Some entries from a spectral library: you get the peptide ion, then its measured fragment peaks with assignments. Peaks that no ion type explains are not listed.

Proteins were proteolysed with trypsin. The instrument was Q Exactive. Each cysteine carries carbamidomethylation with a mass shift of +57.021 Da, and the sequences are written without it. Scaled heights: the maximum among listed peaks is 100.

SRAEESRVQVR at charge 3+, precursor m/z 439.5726
175.119 | 19.2 (y1)
227.113 | 9.7 (b2-NH3)
372.727 | 100.0 (y6++)
402.243 | 2.0 (y3)
408.704 | 4.4 (b7++)
433.897 | 14.7 (p-NH3+++)
437.247 | 4.2 (y7++)
444.219 | 8.5 (b4)
501.314 | 9.6 (y4)
522.263 | 14.1 (b9++)
537.288 | 44.4 (y9++)
545.268 | 4.5 (a5)
573.261 | 37.9 (b5)
Estimated probability: 0.99